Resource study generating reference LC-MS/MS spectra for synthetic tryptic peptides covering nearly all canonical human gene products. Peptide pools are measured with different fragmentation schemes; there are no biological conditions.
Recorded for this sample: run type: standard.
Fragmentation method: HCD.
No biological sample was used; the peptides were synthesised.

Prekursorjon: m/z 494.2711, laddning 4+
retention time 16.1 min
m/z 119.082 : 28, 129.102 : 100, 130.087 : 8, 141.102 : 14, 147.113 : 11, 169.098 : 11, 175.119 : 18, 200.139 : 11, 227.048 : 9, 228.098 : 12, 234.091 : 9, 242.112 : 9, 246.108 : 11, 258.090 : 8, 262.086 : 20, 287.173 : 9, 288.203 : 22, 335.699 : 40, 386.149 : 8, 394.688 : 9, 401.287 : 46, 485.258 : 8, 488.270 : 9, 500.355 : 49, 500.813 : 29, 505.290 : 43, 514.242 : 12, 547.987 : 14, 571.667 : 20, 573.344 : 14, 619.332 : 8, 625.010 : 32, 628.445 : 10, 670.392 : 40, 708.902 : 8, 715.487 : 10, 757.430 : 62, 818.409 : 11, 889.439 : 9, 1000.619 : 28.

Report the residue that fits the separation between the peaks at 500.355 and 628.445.
The difference is 128.090, which corresponds to lysine (K), residue mass 128.095.

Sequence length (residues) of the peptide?
17 residues.

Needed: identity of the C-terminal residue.
Arginine, R.

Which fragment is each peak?
175.119 → y1
200.139 → internal AK
234.091 → a2
258.090 → internal PC[Carbamidomethyl]
262.086 → b2
288.203 → y2
386.149 → internal PC[Carbamidomethyl]Q
401.287 → y3
500.355 → y4
500.813 → y9(2+)
505.290 → y13(3+)
514.242 → internal KPC[Carbamidomethyl]Q
547.987 → y14(3+)
571.667 → y15(3+)
625.010 → y16(3+)
628.445 → y5
708.902 → y12(2+)
715.487 → y6
757.430 → y13(2+)
1000.619 → y9

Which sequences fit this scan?
TC[Carbamidomethyl]AKPC[Carbamidomethyl]QKPSTSKVILR (99%)